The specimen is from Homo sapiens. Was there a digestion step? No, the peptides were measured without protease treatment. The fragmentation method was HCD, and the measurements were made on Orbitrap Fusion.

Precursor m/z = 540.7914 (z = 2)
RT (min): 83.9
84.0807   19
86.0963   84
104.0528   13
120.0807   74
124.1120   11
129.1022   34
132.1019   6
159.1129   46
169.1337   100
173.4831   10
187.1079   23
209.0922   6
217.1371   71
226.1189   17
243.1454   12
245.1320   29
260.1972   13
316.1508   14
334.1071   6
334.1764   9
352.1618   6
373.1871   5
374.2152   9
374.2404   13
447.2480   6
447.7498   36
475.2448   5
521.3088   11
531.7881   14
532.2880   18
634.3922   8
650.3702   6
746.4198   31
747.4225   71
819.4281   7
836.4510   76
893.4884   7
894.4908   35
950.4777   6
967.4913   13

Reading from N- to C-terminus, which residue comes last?
Leucine or isoleucine [L/I].

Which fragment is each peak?
132.1019  y1
260.1972  y2
374.2404  y3
521.3088  y4
634.3922  y5
836.4510  y7
967.4913  y8
245.1320  b2
475.2448  b8^2+
819.4281  y7-NH3
217.1371  a2
531.7881  p-H2O^2+
243.1454  int. NK
316.1508  int. SDL
334.1071  int. MSD
84.0807  K-NH3 immonium
86.0963  L/I immonium
104.0528  M immonium
120.0807  F immonium
532.2880  p-H2O^2+ M+1

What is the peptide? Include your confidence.
  LMSDLFNKL (prob. 99%)